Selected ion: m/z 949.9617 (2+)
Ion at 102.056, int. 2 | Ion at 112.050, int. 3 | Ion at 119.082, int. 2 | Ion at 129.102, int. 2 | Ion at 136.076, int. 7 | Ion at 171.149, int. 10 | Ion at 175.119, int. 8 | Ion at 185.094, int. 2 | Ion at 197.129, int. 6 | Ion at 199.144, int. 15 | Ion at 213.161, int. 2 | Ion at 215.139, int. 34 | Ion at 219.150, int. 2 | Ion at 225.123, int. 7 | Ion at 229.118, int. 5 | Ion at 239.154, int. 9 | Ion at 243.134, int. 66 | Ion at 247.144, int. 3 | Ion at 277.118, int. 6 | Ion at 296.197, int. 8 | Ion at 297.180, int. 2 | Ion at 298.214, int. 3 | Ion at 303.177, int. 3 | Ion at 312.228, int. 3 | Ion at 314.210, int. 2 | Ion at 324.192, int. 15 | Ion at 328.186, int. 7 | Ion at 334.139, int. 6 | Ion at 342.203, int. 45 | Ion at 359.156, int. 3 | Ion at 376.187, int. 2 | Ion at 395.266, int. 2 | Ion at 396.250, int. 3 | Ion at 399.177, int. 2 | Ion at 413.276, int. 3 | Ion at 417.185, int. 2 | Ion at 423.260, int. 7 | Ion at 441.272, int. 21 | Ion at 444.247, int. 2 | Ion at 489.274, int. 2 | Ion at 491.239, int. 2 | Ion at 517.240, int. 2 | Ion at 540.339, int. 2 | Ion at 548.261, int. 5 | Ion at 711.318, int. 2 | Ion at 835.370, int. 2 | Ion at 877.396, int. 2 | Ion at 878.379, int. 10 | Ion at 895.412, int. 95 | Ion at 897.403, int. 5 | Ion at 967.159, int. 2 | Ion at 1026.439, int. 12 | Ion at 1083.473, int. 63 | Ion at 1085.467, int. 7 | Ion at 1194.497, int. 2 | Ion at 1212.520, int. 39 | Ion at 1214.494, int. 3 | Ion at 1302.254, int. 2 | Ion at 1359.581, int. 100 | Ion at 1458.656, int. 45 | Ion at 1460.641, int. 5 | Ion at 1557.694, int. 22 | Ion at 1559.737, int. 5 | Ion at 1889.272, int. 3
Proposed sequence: ELVVVFEGMPSYGGMAGR
Confidence: 99%
Molecular formula: C84H131N21O25S2 | Theoretical neutral mass: 1897.9066 Da | Intensity explained: 85% | Backbone bonds with an ion: 13 of 17 | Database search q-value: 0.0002 | Measured neutral mass: 1897.909 Da
Assignments: 102.056 a_1, 136.076 imm. Y, 171.149 int(VV-CO), 175.119 y_1, 185.094 int(PS), 199.144 int(VV), 213.161 int(LV), 215.139 a_2, 219.150 int(VF-CO), 225.123 b_2-H2O, 243.134 b_2, 247.144 int(VF), 277.118 int(FE), 298.214 int(VVV), 303.177 y_3, 312.228 int(LVV), 314.210 a_3, 324.192 b_3-H2O, 334.139 int(FEG), 342.203 b_3, 376.187 int(VFE), 413.276 a_4, 417.185 y_4-NH3, 423.260 b_4-H2O, 441.272 b_4, 491.239 y_5, 540.339 b_5, 548.261 y_6, 711.318 y_7, 877.396 y_9-H2O, 878.379 y_9-NH3, 895.412 y_9, 1026.439 y_10, 1083.473 y_11, 1194.497 y_12-H2O, 1212.520 y_12, 1359.581 y_13, 1458.656 y_14

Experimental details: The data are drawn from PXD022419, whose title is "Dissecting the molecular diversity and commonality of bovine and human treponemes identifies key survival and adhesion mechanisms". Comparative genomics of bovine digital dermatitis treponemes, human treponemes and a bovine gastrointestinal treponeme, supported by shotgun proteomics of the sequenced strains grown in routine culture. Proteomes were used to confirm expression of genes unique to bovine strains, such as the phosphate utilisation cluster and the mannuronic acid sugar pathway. Recorded for this sample: organism: Treponema pedis; material: cell pellet. The digesting enzyme was trypsin. The mass spectrometer used for acquisition was Q Exactive.